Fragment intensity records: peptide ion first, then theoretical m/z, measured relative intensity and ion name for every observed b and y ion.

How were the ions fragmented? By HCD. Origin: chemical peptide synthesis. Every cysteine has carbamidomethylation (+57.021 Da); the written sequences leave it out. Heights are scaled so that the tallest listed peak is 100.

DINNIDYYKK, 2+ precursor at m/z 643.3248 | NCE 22
147.1128	19	y1
229.1183	43	b2
275.2078	13	y2
343.1612	16	b3
438.2711	9	y3
457.2041	25	b4
472.2478	2	y7++
529.2693	100	y8++
570.2882	22	b5
585.8113	43	y9++
601.3344	31	y4
685.3151	11	b6
716.3614	45	y5
829.4454	19	y6
848.3785	5	b7
943.4883	24	y7
1011.4418	6	b8
1057.5312	53	y8
1139.5367	1	b9

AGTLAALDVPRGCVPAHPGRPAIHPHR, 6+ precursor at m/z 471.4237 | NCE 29
129.0659	10	b2
175.1190	19	y1
205.1190	19	y3++
230.1135	12	b3
312.1779	7	y2
343.1976	6	b4
379.8845	12	y10+++
409.2306	12	y3
414.2347	5	b5
414.2354	5	y7++
425.5708	17	y11+++
449.2498	8	y12+++
481.6007	45	y13+++
546.2896	9	y4
569.3231	100	y10++
614.3210	7	b19+++
637.8525	14	y11++
671.3588	13	y18+++
673.3710	11	y12++
721.8975	23	y13++
742.7240	22	y20+++
780.4186	8	y21+++

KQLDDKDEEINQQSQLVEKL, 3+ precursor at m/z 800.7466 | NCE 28
132.1019	3	y1
257.1608	13	b2
260.1969	100	y2
370.2449	22	b3
389.2395	71	y3
422.2140	6	b7++
485.2718	28	b4
486.7353	10	b8++
488.3079	47	y4
536.8035	5	y9++
551.2566	45	b9++
600.2988	23	b5
601.3920	25	y5
607.7986	45	b10++
650.3670	3	y11++
664.8201	32	b11++
728.3937	10	b6
728.8494	27	b12++
729.4505	11	y6
792.8787	24	b13++
816.4825	72	y7
836.3947	17	b14++
843.4207	14	b7
900.4240	27	b15++
944.5411	35	y8
956.9660	36	b16++
972.4633	12	b8
1006.5002	31	b17++
1015.9975	7	y17++
1071.0215	29	b18++
1101.5059	28	b9
1136.5688	19	y19++
1186.6426	42	y10
1214.5900	24	b10
1299.7267	7	y11
1328.6328	7	b11

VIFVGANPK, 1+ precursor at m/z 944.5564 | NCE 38
147.1128	15	y1
213.1598	100	b2
244.1656	87	y2
358.2085	24	y3
360.2282	42	b3
429.2456	8	y4
459.2966	4	b4
486.2671	20	y5
585.3355	9	y6
587.3552	4	b6
732.4039	6	y7

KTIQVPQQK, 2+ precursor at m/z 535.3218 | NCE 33
147.1128	9	y1
230.1499	7	b2
275.1714	14	y2
343.2340	4	b3
398.2398	1	b7++
403.2299	3	y3
420.7505	1	y7++
471.2926	4	b4
500.2827	100	y4
570.3610	24	b5
599.3511	20	y5
667.4138	2	b6
727.4097	16	y6
795.4723	10	b7
840.4938	25	y7
923.5309	6	b8
941.5414	28	y8

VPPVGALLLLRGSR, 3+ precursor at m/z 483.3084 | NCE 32
175.1190	1	y1
197.1284	7	b2
294.1812	1	b3
319.1725	1	y3
393.2496	1	b4
407.7665	1	y7++
464.3085	1	y8++
475.2736	1	y4
499.8271	1	y9++
528.3378	15	y10++
577.8720	11	y11++
588.3576	1	y5
626.3984	100	y12++
674.9248	5	y13++
701.4417	1	y6
814.5258	1	y7
927.6098	1	y8
998.6469	1	y9
1055.6683	1	y10
1154.7368	1	y11

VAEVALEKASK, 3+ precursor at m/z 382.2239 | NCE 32
147.1128	35	y1
171.1128	44	b2
234.1448	14	y2
300.1554	32	b3
305.1819	24	y3
338.2054	15	y6++
373.7240	29	y7++
423.2582	20	y8++
433.2769	32	y4
523.2980	11	y10++
562.3195	44	y5
675.4036	49	y6
746.4407	100	y7
845.5091	37	y8

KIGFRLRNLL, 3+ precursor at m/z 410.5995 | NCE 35
132.1019	4	y1
242.1863	1	b2
245.1860	1	y2
392.7612	1	y6++
466.2954	1	y7++
493.3063	1	b8++
494.8062	81	y8++
515.3300	2	y4
551.3482	100	y9++
628.4141	4	y5

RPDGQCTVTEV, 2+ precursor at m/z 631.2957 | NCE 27
118.0863	15	y1
247.1288	19	y2
348.1765	54	y3
369.1881	10	b3
408.1769	20	b7++
457.7111	10	b8++
508.2349	39	b9++
554.2681	13	b5
572.7562	27	b10++
714.2988	7	b6
815.3464	27	b7
914.4149	100	b8
1015.4626	50	b9
1144.5051	16	b10